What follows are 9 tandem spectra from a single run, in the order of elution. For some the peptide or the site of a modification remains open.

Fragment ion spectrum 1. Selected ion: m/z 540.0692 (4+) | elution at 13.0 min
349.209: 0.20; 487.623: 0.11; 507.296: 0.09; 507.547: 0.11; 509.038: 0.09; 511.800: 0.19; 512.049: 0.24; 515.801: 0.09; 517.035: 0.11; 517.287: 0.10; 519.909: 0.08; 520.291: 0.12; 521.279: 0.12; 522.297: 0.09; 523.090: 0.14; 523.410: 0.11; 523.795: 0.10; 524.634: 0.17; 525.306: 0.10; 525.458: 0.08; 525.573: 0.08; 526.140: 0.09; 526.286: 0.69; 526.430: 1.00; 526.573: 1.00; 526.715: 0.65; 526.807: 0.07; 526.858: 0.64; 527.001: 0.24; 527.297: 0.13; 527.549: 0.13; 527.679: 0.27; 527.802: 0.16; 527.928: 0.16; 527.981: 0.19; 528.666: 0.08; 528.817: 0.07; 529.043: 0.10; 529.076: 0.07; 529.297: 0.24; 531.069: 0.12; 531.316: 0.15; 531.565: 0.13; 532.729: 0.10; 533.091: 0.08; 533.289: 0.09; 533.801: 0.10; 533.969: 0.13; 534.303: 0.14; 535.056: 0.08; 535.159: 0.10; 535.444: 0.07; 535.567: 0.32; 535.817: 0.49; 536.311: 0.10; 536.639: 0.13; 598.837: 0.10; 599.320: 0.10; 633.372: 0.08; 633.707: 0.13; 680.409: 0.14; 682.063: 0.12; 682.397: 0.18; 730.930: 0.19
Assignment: [+42.0106]-AGRGKGKTSGKKAVSRSAKAGL (possible)
Ions assigned:
349.209: 0.20 "b7^2"; 487.623: 0.11 "y15^3"; 507.296: 0.09 "?"; 507.547: 0.11 "?"; 509.038: 0.09 "?"; 511.800: 0.19 "?"; 512.049: 0.24 "?"; 515.801: 0.09 "?"; 517.035: 0.11 "?"; 517.287: 0.10 "?"; 519.909: 0.08 "?"; 520.291: 0.12 "?"; 521.279: 0.12 "?"; 522.297: 0.09 "?"; 523.090: 0.14 "?"; 523.410: 0.11 "?"; 523.795: 0.10 "?"; 524.634: 0.17 "?"; 525.306: 0.10 "?"; 525.458: 0.08 "?"; 525.573: 0.08 "?"; 526.140: 0.09 "?"; 526.286: 0.69 "?"; 526.430: 1.00 "?"; 526.573: 1.00 "?"; 526.715: 0.65 "?"; 526.807: 0.07 "b11-H2O^2"; 526.858: 0.64 "?"; 527.001: 0.24 "?"; 527.297: 0.13 "b11-NH3^2"; 527.549: 0.13 "?"; 527.679: 0.27 "?"; 527.802: 0.16 "b11-NH3^2 13C"; 527.928: 0.16 "?"; 527.981: 0.19 "?"; 528.666: 0.08 "?"; 528.817: 0.07 "?"; 529.043: 0.10 "?"; 529.076: 0.07 "?"; 529.297: 0.24 "y6-NH3"; 531.069: 0.12 "?"; 531.316: 0.15 "?"; 531.565: 0.13 "?"; 532.729: 0.10 "?"; 533.091: 0.08 "?"; 533.289: 0.09 "?"; 533.801: 0.10 "?"; 533.969: 0.13 "?"; 534.303: 0.14 "?"; 535.056: 0.08 "?"; 535.159: 0.10 "?"; 535.444: 0.07 "?"; 535.567: 0.32 "p-H2O^4"; 535.817: 0.49 "p-H2O^4 13C"; 536.311: 0.10 "?"; 536.639: 0.13 "?"; 598.837: 0.10 "?"; 599.320: 0.10 "?"; 633.372: 0.08 "b19^3"; 633.707: 0.13 "b19^3 13C"; 680.409: 0.14 "y14^2"; 682.063: 0.12 "?"; 682.397: 0.18 "?"; 730.930: 0.19 "y15^2"

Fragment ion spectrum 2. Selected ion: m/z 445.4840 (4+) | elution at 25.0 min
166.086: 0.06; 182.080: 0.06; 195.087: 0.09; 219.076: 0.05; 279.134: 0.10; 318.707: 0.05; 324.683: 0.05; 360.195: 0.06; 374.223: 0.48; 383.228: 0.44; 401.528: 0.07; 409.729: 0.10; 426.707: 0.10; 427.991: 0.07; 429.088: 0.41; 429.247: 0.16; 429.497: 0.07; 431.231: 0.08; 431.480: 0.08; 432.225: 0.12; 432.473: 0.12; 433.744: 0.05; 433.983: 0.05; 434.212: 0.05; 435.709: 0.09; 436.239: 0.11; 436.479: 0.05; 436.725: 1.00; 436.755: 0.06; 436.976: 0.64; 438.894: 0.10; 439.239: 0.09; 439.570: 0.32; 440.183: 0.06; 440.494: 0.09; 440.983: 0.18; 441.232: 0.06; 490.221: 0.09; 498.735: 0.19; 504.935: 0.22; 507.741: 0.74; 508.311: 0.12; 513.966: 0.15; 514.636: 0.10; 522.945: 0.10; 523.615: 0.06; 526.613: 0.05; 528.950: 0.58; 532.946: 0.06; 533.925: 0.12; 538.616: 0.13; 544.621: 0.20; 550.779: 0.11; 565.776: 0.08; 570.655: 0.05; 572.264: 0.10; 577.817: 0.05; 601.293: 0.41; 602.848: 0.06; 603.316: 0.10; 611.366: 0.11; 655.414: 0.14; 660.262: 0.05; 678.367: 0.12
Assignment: GHGRFQTTEEKLKTF (probable)
Ions assigned:
166.086: 0.06 "y1"; 182.080: 0.06 "?"; 195.087: 0.09 "b2"; 219.076: 0.05 "?"; 279.134: 0.10 "?"; 318.707: 0.05 "y5^2"; 324.683: 0.05 "?"; 360.195: 0.06 "?"; 374.223: 0.48 "y6-H2O^2"; 383.228: 0.44 "y6^2"; 401.528: 0.07 "?"; 409.729: 0.10 "?"; 426.707: 0.10 "?"; 427.991: 0.07 "?"; 429.088: 0.41 "?"; 429.247: 0.16 "?"; 429.497: 0.07 "?"; 431.231: 0.08 "y14^4"; 431.480: 0.08 "y14^4 13C"; 432.225: 0.12 "?"; 432.473: 0.12 "?"; 433.744: 0.05 "?"; 433.983: 0.05 "?"; 434.212: 0.05 "b8-H2O^2"; 435.709: 0.09 "?"; 436.239: 0.11 "?"; 436.479: 0.05 "?"; 436.725: 1.00 "?"; 436.755: 0.06 "?"; 436.976: 0.64 "?"; 438.894: 0.10 "?"; 439.239: 0.09 "y7-NH3^2"; 439.570: 0.32 "?"; 440.183: 0.06 "?"; 440.494: 0.09 "?"; 440.983: 0.18 "p-H2O^4"; 441.232: 0.06 "p-NH3^4"; 490.221: 0.09 "?"; 498.735: 0.19 "b9-H2O^2"; 504.935: 0.22 "b13^3"; 507.741: 0.74 "b9^2"; 508.311: 0.12 "y4"; 513.966: 0.15 "?"; 514.636: 0.10 "?"; 522.945: 0.10 "?"; 523.615: 0.06 "?"; 526.613: 0.05 "?"; 528.950: 0.58 "y13^3"; 532.946: 0.06 "?"; 533.925: 0.12 "?"; 538.616: 0.13 "b14^3"; 544.621: 0.20 "?"; 550.779: 0.11 "?"; 565.776: 0.08 "?"; 570.655: 0.05 "?"; 572.264: 0.10 "b10^2"; 577.817: 0.05 "?"; 601.293: 0.41 "?"; 602.848: 0.06 "?"; 603.316: 0.10 "?"; 611.366: 0.11 "?"; 655.414: 0.14 "?"; 660.262: 0.05 "?"; 678.367: 0.12 "?"

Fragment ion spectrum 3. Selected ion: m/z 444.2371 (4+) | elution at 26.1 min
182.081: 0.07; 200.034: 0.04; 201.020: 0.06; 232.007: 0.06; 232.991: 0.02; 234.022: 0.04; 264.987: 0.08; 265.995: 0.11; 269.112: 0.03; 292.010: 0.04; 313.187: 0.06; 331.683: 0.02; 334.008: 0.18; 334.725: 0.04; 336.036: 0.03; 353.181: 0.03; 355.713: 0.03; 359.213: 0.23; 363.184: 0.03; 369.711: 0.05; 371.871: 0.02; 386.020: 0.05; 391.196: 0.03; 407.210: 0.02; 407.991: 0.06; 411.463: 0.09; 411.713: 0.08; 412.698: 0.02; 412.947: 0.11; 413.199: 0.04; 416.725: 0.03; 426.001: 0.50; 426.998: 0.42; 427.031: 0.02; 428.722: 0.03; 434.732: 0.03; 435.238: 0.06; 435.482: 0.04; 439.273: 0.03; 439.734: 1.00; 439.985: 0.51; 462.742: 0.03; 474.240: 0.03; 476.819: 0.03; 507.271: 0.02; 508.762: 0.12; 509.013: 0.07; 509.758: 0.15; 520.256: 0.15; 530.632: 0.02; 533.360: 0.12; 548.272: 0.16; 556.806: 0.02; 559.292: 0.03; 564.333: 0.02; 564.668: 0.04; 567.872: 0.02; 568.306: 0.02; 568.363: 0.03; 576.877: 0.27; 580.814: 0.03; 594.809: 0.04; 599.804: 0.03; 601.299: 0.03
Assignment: EAKKEAVADDIC[+57.0215]RRL (confident)
Ions assigned:
182.081: 0.07 "?"; 200.034: 0.04 "?"; 201.020: 0.06 "?"; 232.007: 0.06 "?"; 232.991: 0.02 "?"; 234.022: 0.04 "?"; 264.987: 0.08 "?"; 265.995: 0.11 "?"; 269.112: 0.03 "?"; 292.010: 0.04 "?"; 313.187: 0.06 "?"; 331.683: 0.02 "?"; 334.008: 0.18 "?"; 334.725: 0.04 "?"; 336.036: 0.03 "?"; 353.181: 0.03 "b10^3"; 355.713: 0.03 "?"; 359.213: 0.23 "y5^2"; 363.184: 0.03 "?"; 369.711: 0.05 "b7-H2O^2"; 371.871: 0.02 "?"; 386.020: 0.05 "?"; 391.196: 0.03 "?"; 407.210: 0.02 "?"; 407.991: 0.06 "?"; 411.463: 0.09 "?"; 411.713: 0.08 "?"; 412.698: 0.02 "?"; 412.947: 0.11 "?"; 413.199: 0.04 "?"; 416.725: 0.03 "y6^2"; 426.001: 0.50 "?"; 426.998: 0.42 "?"; 427.031: 0.02 "?"; 428.722: 0.03 "?"; 434.732: 0.03 "?"; 435.238: 0.06 "?"; 435.482: 0.04 "?"; 439.273: 0.03 "?"; 439.734: 1.00 "p-H2O^4"; 439.985: 0.51 "p-NH3^4"; 462.742: 0.03 "b9-H2O^2"; 474.240: 0.03 "y7^2"; 476.819: 0.03 "?"; 507.271: 0.02 "?"; 508.762: 0.12 "?"; 509.013: 0.07 "?"; 509.758: 0.15 "y8^2"; 520.256: 0.15 "b10-H2O^2"; 530.632: 0.02 "?"; 533.360: 0.12 "?"; 548.272: 0.16 "?"; 556.806: 0.02 "?"; 559.292: 0.03 "y9^2"; 564.333: 0.02 "?"; 564.668: 0.04 "?"; 567.872: 0.02 "?"; 568.306: 0.02 "b5-H2O"; 568.363: 0.03 "?"; 576.877: 0.27 "?"; 580.814: 0.03 "?"; 594.809: 0.04 "y10^2"; 599.804: 0.03 "?"; 601.299: 0.03 "?"

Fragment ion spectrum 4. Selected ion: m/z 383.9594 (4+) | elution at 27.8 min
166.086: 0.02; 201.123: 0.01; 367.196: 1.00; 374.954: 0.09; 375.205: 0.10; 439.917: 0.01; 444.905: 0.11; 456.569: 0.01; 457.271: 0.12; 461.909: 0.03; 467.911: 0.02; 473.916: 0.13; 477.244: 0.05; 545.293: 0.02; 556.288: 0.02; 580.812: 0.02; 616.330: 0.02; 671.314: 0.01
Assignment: LSTAASEDRLKRW (probable)
Ions assigned:
166.086: 0.02 "?"; 201.123: 0.01 "b2"; 367.196: 1.00 "?"; 374.954: 0.09 "?"; 375.205: 0.10 "?"; 439.917: 0.01 "?"; 444.905: 0.11 "y11^3"; 456.569: 0.01 "?"; 457.271: 0.12 "?"; 461.909: 0.03 "?"; 467.911: 0.02 "?"; 473.916: 0.13 "y12^3"; 477.244: 0.05 "?"; 545.293: 0.02 "y8^2"; 556.288: 0.02 "?"; 580.812: 0.02 "y9^2"; 616.330: 0.02 "y10^2"; 671.314: 0.01 "?"

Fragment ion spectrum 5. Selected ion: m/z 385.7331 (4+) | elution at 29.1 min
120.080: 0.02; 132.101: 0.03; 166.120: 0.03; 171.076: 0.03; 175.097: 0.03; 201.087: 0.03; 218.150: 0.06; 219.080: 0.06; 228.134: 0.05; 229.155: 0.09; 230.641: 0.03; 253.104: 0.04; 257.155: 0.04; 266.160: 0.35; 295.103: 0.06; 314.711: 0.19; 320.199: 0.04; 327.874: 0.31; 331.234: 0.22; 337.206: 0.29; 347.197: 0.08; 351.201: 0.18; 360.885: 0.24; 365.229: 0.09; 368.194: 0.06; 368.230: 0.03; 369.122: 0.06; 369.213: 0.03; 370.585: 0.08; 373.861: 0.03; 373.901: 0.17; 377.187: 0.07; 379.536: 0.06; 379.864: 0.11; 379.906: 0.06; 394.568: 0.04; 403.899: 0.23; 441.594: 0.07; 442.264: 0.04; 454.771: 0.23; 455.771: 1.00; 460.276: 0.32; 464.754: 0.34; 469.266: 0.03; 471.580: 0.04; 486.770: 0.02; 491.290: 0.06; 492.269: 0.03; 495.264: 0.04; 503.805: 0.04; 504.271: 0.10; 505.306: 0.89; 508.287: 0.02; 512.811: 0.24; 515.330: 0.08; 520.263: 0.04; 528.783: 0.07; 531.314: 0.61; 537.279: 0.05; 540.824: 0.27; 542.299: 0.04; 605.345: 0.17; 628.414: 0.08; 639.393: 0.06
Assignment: KKKPLEDAVAELAK (probable)
Ions assigned:
120.080: 0.02 "?"; 132.101: 0.03 "?"; 166.120: 0.03 "y3^2"; 171.076: 0.03 "?"; 175.097: 0.03 "?"; 201.087: 0.03 "AE internal"; 218.150: 0.06 "y2"; 219.080: 0.06 "?"; 228.134: 0.05 "?"; 229.155: 0.09 "?"; 230.641: 0.03 "y4^2"; 253.104: 0.04 "?"; 257.155: 0.04 "y5-H2O^2"; 266.160: 0.35 "y5^2"; 295.103: 0.06 "?"; 314.711: 0.19 "?"; 320.199: 0.04 "?"; 327.874: 0.31 "?"; 331.234: 0.22 "y3"; 337.206: 0.29 "b9^3"; 347.197: 0.08 "?"; 351.201: 0.18 "?"; 360.885: 0.24 "b10^3"; 365.229: 0.09 "?"; 368.194: 0.06 "?"; 368.230: 0.03 "?"; 369.122: 0.06 "?"; 369.213: 0.03 "?"; 370.585: 0.08 "?"; 373.861: 0.03 "?"; 373.901: 0.17 "?"; 377.187: 0.07 "?"; 379.536: 0.06 "?"; 379.864: 0.11 "?"; 379.906: 0.06 "?"; 394.568: 0.04 "?"; 403.899: 0.23 "b11^3"; 441.594: 0.07 "b12^3"; 442.264: 0.04 "y4-H2O"; 454.771: 0.23 "?"; 455.771: 1.00 "b8^2"; 460.276: 0.32 "y4"; 464.754: 0.34 "?"; 469.266: 0.03 "?"; 471.580: 0.04 "?"; 486.770: 0.02 "?"; 491.290: 0.06 "?"; 492.269: 0.03 "?"; 495.264: 0.04 "?"; 503.805: 0.04 "?"; 504.271: 0.10 "?"; 505.306: 0.89 "b9^2"; 508.287: 0.02 "?"; 512.811: 0.24 "?"; 515.330: 0.08 "?"; 520.263: 0.04 "?"; 528.783: 0.07 "?"; 531.314: 0.61 "y5"; 537.279: 0.05 "?"; 540.824: 0.27 "b10^2"; 542.299: 0.04 "?"; 605.345: 0.17 "b11^2"; 628.414: 0.08 "?"; 639.393: 0.06 "?"

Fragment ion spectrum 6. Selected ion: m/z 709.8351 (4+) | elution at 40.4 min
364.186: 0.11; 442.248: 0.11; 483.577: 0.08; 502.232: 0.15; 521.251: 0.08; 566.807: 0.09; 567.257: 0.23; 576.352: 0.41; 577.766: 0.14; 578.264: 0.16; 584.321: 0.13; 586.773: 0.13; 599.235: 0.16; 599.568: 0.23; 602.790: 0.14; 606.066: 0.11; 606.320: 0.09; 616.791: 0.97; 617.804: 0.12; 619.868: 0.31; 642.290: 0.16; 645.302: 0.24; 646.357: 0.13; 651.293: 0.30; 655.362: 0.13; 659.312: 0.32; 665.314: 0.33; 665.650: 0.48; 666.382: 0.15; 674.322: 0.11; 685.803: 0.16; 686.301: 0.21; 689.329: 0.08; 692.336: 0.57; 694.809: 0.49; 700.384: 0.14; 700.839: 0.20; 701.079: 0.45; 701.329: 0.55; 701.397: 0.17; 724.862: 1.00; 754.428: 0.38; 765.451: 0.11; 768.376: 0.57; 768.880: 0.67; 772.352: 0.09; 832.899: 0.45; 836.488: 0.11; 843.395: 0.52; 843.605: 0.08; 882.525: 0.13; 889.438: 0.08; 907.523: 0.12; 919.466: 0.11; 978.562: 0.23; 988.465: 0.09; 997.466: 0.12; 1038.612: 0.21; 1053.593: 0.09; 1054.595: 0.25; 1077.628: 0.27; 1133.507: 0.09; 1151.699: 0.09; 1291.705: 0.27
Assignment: SVERDANAPTMESPEPVHPSFEAPKN (probable)
Ions assigned:
364.186: 0.11 "?"; 442.248: 0.11 "?"; 483.577: 0.08 "y13^3"; 502.232: 0.15 "?"; 521.251: 0.08 "b10^2"; 566.807: 0.09 "?"; 567.257: 0.23 "?"; 576.352: 0.41 "?"; 577.766: 0.14 "b11-H2O^2"; 578.264: 0.16 "b11-H2O^2 13C"; 584.321: 0.13 "?"; 586.773: 0.13 "b11^2"; 599.235: 0.16 "?"; 599.568: 0.23 "?"; 602.790: 0.14 "?"; 606.066: 0.11 "?"; 606.320: 0.09 "?"; 616.791: 0.97 "?"; 617.804: 0.12 "?"; 619.868: 0.31 "?"; 642.290: 0.16 "b12-H2O^2"; 645.302: 0.24 "?"; 646.357: 0.13 "?"; 651.293: 0.30 "b12^2"; 655.362: 0.13 "?"; 659.312: 0.32 "?"; 665.314: 0.33 "y18^3"; 665.650: 0.48 "y18^3 13C"; 666.382: 0.15 "?"; 674.322: 0.11 "?"; 685.803: 0.16 "b13-H2O^2"; 686.301: 0.21 "b13-NH3^2"; 689.329: 0.08 "?"; 692.336: 0.57 "?"; 694.809: 0.49 "b13^2"; 700.384: 0.14 "?"; 700.839: 0.20 "?"; 701.079: 0.45 "?"; 701.329: 0.55 "?"; 701.397: 0.17 "?"; 724.862: 1.00 "y13^2"; 754.428: 0.38 "?"; 765.451: 0.11 "?"; 768.376: 0.57 "y14^2"; 768.880: 0.67 "y14^2 13C"; 772.352: 0.09 "b7"; 832.899: 0.45 "y15^2"; 836.488: 0.11 "?"; 843.395: 0.52 "b8"; 843.605: 0.08 "?"; 882.525: 0.13 "?"; 889.438: 0.08 "y8"; 907.523: 0.12 "?"; 919.466: 0.11 "?"; 978.562: 0.23 "?"; 988.465: 0.09 "y18-H2O^2"; 997.466: 0.12 "y18^2"; 1038.612: 0.21 "?"; 1053.593: 0.09 "?"; 1054.595: 0.25 "?"; 1077.628: 0.27 "?"; 1133.507: 0.09 "?"; 1151.699: 0.09 "?"; 1291.705: 0.27 "?"

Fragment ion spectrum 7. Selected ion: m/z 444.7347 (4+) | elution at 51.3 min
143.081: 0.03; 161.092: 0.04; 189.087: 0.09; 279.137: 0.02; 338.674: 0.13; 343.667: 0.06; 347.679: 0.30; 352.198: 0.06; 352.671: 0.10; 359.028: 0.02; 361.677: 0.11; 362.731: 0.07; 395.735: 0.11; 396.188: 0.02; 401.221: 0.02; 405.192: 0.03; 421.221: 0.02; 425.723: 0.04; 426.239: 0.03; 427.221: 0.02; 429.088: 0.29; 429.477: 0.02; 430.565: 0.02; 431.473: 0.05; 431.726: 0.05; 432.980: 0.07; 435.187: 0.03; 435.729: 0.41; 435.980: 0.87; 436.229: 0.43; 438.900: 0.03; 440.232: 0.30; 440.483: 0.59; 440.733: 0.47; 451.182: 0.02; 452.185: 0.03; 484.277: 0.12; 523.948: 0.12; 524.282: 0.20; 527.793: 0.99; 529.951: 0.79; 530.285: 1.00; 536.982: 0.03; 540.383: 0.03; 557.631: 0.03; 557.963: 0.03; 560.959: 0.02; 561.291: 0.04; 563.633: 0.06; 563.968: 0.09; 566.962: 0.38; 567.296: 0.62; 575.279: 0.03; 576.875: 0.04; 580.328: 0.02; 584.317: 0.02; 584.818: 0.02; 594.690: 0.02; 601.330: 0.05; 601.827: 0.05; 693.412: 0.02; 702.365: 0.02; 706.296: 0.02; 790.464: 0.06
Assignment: STGKNSFSGLARRTFF (probable)
Ions assigned:
143.081: 0.03 "?"; 161.092: 0.04 "a2"; 189.087: 0.09 "b2"; 279.137: 0.02 "b6-H2O^2"; 338.674: 0.13 "?"; 343.667: 0.06 "?"; 347.679: 0.30 "?"; 352.198: 0.06 "y9^3"; 352.671: 0.10 "b7-H2O^2"; 359.028: 0.02 "?"; 361.677: 0.11 "b7^2"; 362.731: 0.07 "?"; 395.735: 0.11 "?"; 396.188: 0.02 "y3-H2O"; 401.221: 0.02 "y10^3"; 405.192: 0.03 "b8^2"; 421.221: 0.02 "?"; 425.723: 0.04 "?"; 426.239: 0.03 "?"; 427.221: 0.02 "?"; 429.088: 0.29 "?"; 429.477: 0.02 "?"; 430.565: 0.02 "?"; 431.473: 0.05 "?"; 431.726: 0.05 "?"; 432.980: 0.07 "?"; 435.187: 0.03 "?"; 435.729: 0.41 "?"; 435.980: 0.87 "?"; 436.229: 0.43 "?"; 438.900: 0.03 "?"; 440.232: 0.30 "p-H2O^4"; 440.483: 0.59 "p-NH3^4"; 440.733: 0.47 "p-NH3^4 13C"; 451.182: 0.02 "?"; 452.185: 0.03 "?"; 484.277: 0.12 "y8^2"; 523.948: 0.12 "?"; 524.282: 0.20 "?"; 527.793: 0.99 "y9^2"; 529.951: 0.79 "y14^3"; 530.285: 1.00 "y14^3 13C"; 536.982: 0.03 "?"; 540.383: 0.03 "?"; 557.631: 0.03 "?"; 557.963: 0.03 "?"; 560.959: 0.02 "?"; 561.291: 0.04 "?"; 563.633: 0.06 "y15^3"; 563.968: 0.09 "y15^3 13C"; 566.962: 0.38 "?"; 567.296: 0.62 "?"; 575.279: 0.03 "b6"; 576.875: 0.04 "?"; 580.328: 0.02 "?"; 584.317: 0.02 "?"; 584.818: 0.02 "?"; 594.690: 0.02 "?"; 601.330: 0.05 "y10^2"; 601.827: 0.05 "y10^2 13C"; 693.412: 0.02 "?"; 702.365: 0.02 "?"; 706.296: 0.02 "?"; 790.464: 0.06 "?"

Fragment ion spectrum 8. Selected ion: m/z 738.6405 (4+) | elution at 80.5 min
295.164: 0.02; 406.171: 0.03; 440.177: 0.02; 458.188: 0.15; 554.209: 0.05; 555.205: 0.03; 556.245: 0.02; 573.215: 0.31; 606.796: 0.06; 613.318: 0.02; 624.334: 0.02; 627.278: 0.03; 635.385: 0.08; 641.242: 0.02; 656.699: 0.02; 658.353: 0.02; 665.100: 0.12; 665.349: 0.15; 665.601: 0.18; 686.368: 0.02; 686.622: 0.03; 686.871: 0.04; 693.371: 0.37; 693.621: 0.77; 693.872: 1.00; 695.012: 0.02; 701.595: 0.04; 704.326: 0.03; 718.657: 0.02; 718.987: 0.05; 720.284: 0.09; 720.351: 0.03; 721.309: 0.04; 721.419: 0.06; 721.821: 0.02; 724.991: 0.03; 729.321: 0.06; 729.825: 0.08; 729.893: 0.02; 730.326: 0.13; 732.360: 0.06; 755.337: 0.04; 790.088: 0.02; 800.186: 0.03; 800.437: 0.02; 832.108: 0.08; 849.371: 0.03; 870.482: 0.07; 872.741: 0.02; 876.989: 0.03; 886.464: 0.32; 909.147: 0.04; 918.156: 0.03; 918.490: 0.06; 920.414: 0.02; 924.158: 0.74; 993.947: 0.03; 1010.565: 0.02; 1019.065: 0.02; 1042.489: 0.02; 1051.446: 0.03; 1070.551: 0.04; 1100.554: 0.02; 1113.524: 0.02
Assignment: DINGREAVEVEPVLKGTKSTLEQYIY (possible)
Ions assigned:
295.164: 0.02 "y2"; 406.171: 0.03 "?"; 440.177: 0.02 "?"; 458.188: 0.15 "?"; 554.209: 0.05 "?"; 555.205: 0.03 "?"; 556.245: 0.02 "?"; 573.215: 0.31 "?"; 606.796: 0.06 "b11^2"; 613.318: 0.02 "?"; 624.334: 0.02 "?"; 627.278: 0.03 "?"; 635.385: 0.08 "?"; 641.242: 0.02 "?"; 656.699: 0.02 "y17^3"; 658.353: 0.02 "?"; 665.100: 0.12 "?"; 665.349: 0.15 "?"; 665.601: 0.18 "?"; 686.368: 0.02 "?"; 686.622: 0.03 "?"; 686.871: 0.04 "?"; 693.371: 0.37 "?"; 693.621: 0.77 "?"; 693.872: 1.00 "?"; 695.012: 0.02 "?"; 701.595: 0.04 "?"; 704.326: 0.03 "?"; 718.657: 0.02 "?"; 718.987: 0.05 "?"; 720.284: 0.09 "?"; 720.351: 0.03 "?"; 721.309: 0.04 "?"; 721.419: 0.06 "?"; 721.821: 0.02 "?"; 724.991: 0.03 "?"; 729.321: 0.06 "?"; 729.825: 0.08 "?"; 729.893: 0.02 "?"; 730.326: 0.13 "?"; 732.360: 0.06 "?"; 755.337: 0.04 "?"; 790.088: 0.02 "?"; 800.186: 0.03 "?"; 800.437: 0.02 "?"; 832.108: 0.08 "b23^3"; 849.371: 0.03 "?"; 870.482: 0.07 "y15^2"; 872.741: 0.02 "?"; 876.989: 0.03 "?"; 886.464: 0.32 "b24^3"; 909.147: 0.04 "?"; 918.156: 0.03 "?"; 918.490: 0.06 "?"; 920.414: 0.02 "?"; 924.158: 0.74 "b25^3"; 993.947: 0.03 "?"; 1010.565: 0.02 "?"; 1019.065: 0.02 "?"; 1042.489: 0.02 "?"; 1051.446: 0.03 "?"; 1070.551: 0.04 "?"; 1100.554: 0.02 "?"; 1113.524: 0.02 "?"

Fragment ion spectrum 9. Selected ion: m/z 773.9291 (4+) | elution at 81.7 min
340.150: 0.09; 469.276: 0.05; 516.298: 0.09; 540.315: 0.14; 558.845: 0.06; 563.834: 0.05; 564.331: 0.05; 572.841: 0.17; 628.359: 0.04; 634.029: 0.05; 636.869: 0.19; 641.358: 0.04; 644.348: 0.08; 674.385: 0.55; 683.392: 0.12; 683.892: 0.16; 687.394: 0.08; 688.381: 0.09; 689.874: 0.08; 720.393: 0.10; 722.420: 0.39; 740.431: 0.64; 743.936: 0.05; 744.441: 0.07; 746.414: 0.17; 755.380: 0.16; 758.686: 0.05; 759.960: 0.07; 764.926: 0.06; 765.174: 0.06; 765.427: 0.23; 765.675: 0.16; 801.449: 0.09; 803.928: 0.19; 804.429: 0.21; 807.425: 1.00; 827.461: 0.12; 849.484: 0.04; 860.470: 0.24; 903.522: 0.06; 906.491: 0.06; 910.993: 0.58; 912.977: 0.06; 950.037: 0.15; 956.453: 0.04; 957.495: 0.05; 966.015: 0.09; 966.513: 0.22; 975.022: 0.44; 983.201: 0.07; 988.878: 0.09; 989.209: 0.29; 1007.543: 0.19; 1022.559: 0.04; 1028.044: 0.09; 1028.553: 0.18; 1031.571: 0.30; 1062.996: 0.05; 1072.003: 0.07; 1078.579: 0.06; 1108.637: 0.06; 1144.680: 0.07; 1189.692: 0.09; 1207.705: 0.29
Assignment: KIVKDFTAQIQTLDIPGEVKKGYSPIGF (probable)
Ions assigned:
340.150: 0.09 "?"; 469.276: 0.05 "?"; 516.298: 0.09 "b9^2"; 540.315: 0.14 "?"; 558.845: 0.06 "?"; 563.834: 0.05 "b10-H2O^2"; 564.331: 0.05 "b10-NH3^2"; 572.841: 0.17 "b10^2"; 628.359: 0.04 "b11-NH3^2"; 634.029: 0.05 "?"; 636.869: 0.19 "b11^2"; 641.358: 0.04 "?"; 644.348: 0.08 "?"; 674.385: 0.55 "?"; 683.392: 0.12 "?"; 683.892: 0.16 "?"; 687.394: 0.08 "b12^2"; 688.381: 0.09 "?"; 689.874: 0.08 "y13^2"; 720.393: 0.10 "?"; 722.420: 0.39 "?"; 740.431: 0.64 "?"; 743.936: 0.05 "b13^2"; 744.441: 0.07 "b13^2 13C"; 746.414: 0.17 "y14^2"; 755.380: 0.16 "?"; 758.686: 0.05 "?"; 759.960: 0.07 "?"; 764.926: 0.06 "?"; 765.174: 0.06 "?"; 765.427: 0.23 "?"; 765.675: 0.16 "?"; 801.449: 0.09 "b14^2"; 803.928: 0.19 "y15^2"; 804.429: 0.21 "y15^2 13C"; 807.425: 1.00 "?"; 827.461: 0.12 "?"; 849.484: 0.04 "b15-NH3^2"; 860.470: 0.24 "y16^2"; 903.522: 0.06 "b8"; 906.491: 0.06 "?"; 910.993: 0.58 "y17^2"; 912.977: 0.06 "?"; 950.037: 0.15 "?"; 956.453: 0.04 "?"; 957.495: 0.05 "?"; 966.015: 0.09 "y18-H2O^2"; 966.513: 0.22 "y18-NH3^2"; 975.022: 0.44 "y18^2"; 983.201: 0.07 "?"; 988.878: 0.09 "y27^3"; 989.209: 0.29 "y27^3 13C"; 1007.543: 0.19 "?"; 1022.559: 0.04 "y19-H2O^2"; 1028.044: 0.09 "?"; 1028.553: 0.18 "?"; 1031.571: 0.30 "p^3"; 1062.996: 0.05 "?"; 1072.003: 0.07 "?"; 1078.579: 0.06 "?"; 1108.637: 0.06 "?"; 1144.680: 0.07 "b10"; 1189.692: 0.09 "?"; 1207.705: 0.29 "?"

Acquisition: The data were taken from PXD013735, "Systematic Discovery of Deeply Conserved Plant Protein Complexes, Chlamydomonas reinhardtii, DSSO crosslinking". Sample origin: Chlamydomonas reinhardtii. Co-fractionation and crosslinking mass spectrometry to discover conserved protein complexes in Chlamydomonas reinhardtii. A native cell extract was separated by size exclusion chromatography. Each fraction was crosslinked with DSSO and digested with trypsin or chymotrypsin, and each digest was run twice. Sample conditions: run type: fraction series; strain: UTEX 90; material: whole-cell native extract; treatment: DSSO crosslinking (0.5 mM, 1 hour); extract: size exclusion chromatography fraction of native extract; fraction: SEC fraction 15. The enzyme used for digestion was chymotrypsin. Setup: Orbitrap Fusion Lumos, CID.